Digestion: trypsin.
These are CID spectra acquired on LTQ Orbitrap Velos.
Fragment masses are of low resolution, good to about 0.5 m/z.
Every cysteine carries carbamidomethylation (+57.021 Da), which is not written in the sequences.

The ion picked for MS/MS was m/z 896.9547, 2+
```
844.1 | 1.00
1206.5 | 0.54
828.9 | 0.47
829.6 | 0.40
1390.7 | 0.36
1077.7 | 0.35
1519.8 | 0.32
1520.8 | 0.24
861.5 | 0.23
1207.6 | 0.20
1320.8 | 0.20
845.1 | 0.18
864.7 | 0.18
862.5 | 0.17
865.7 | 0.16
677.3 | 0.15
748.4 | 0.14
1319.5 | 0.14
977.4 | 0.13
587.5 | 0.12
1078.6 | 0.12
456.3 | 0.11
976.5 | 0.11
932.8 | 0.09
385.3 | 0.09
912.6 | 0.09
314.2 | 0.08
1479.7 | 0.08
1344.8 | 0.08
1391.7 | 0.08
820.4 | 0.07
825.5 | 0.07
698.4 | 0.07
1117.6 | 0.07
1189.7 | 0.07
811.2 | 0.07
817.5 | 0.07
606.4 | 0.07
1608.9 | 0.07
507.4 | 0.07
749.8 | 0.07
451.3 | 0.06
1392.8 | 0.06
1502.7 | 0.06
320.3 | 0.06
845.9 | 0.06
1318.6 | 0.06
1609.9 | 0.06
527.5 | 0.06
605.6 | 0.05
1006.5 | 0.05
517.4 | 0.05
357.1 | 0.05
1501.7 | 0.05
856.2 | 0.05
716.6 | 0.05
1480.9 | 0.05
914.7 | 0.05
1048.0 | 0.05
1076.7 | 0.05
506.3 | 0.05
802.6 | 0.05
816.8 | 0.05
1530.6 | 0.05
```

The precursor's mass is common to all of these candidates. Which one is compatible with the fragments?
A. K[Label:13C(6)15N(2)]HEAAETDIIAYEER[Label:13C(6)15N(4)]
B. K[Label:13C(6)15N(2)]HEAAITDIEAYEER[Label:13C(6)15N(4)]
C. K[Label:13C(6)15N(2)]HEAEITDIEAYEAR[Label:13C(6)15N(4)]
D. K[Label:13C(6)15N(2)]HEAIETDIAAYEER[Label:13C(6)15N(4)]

Best fit: D

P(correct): 99%
Ions assigned: y10 1206.5 | y14++ 828.9 | y12 1390.7 | y9 1077.7 | y13 1519.8 | y13 isotope 1520.8 | y7 861.5 | y10 isotope 1207.6 | y5 677.3 | y6 748.4 | y11 1319.5 | b5 587.5 | y9 isotope 1078.6 | b4-H2O 456.3 | y8 976.5 | b3-H2O 385.3 | y2 314.2 | b13 1479.7 | y12 isotope 1391.7 | b6-H2O 698.4 | y10-NH3 1189.7 | b7 817.5 | y4 606.4 | b14 1608.9 | y13-NH3 1502.7 | b14 isotope 1609.9 | y13-H2O 1501.7 | b6 716.6 | b13 isotope 1480.9 | b8-H2O 914.7